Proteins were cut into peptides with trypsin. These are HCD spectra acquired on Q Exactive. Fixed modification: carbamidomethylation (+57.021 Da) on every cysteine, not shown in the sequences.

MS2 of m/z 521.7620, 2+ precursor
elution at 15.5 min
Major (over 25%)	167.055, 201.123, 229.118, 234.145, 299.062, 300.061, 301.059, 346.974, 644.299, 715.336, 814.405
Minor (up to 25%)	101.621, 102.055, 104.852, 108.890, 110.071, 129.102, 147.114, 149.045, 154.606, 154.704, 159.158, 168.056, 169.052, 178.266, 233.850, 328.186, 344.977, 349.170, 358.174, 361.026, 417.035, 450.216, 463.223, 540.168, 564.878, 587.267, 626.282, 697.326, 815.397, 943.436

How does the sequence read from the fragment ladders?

The precursor sits at m/z 521.7620 with charge 2+, so the neutral mass is 1041.509 Da.

y series, C-terminal residue first, counted from water plus a proton (19.018):
y1 147.114: +128.096 = K
y2 234.145: +87.031 = S
y3 349.170: +115.025 = D
y4 450.216: +101.046 = T
y6 644.299: +194.083 = possibly G + H (order not shown)
y7 715.336: +71.037 = A
y8 814.405: +99.069 = V
y9 943.436: +129.031 = E
Gap between the last y ion and the whole peptide (MH+): 99.08 = V

The b series is read from the N-terminus and starts from a proton (1.007):
b2 229.118: +228.111 = possibly D + L/I, or E + V, or M + P (order not shown)
b3 328.186: +99.068 = V

From these steps alone: VEVA<194.083>TDSK.

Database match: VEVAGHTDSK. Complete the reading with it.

194.083: GH, 194.080 by calculation
Total: 1041.509 Da calculated, 1041.509 Da from the precursor.

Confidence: firm, 99%
Fragment assignments: b2 (229.12); a2 (201.12); y8 (814.41); y7 (715.34); y6 (644.30); y2 (234.15); y9-H2O^2 (463.22); y1-H2O (129.10); y9 (943.44); y7^2 (358.17); y4 (450.22); b3 (328.19); y7-H2O (697.33); y1 (147.11); y6-H2O (626.28); immonium E (102.06); immonium H (110.07); y3 (349.17)